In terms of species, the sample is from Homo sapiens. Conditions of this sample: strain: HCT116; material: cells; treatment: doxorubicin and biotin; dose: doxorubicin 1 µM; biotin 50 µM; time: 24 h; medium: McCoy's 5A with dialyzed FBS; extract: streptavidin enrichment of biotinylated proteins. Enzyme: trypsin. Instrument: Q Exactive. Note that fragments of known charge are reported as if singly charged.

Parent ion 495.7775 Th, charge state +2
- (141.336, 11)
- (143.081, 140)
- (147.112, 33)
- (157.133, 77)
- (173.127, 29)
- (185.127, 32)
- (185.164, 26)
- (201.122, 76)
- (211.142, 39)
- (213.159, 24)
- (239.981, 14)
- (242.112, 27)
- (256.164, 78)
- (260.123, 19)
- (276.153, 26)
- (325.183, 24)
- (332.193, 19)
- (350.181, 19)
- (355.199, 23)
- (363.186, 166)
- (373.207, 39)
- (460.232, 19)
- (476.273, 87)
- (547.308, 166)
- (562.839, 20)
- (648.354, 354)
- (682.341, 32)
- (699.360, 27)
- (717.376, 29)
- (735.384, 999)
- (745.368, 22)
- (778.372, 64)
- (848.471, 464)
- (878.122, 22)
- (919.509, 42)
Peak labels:
147.11 y1
276.15 y2
363.19 y3
476.27 y4
547.31 y5
648.35 y6
735.38 y7
848.47 y8
919.51 y9
143.08 b2
256.16 b3
717.38 y7-18
325.18 b4-18
157.13 internal-AL-28
173.13 internal-LS-28
185.13 internal-AL
201.12 internal-LS
242.11 internal-STA-18
260.12 internal-STA
373.21 internal-ALST
Interpretation: AALSTALSEK
Posterior probability: 99%
Monoisotopic mass: 989.5393 Da
Bonds covered: 9 of 9
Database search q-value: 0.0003
From protein: Prelamin-A/C (LMNA, P02545)
Position in protein: 146-155
Observed mass: 989.540 Da
Order taken from the database: none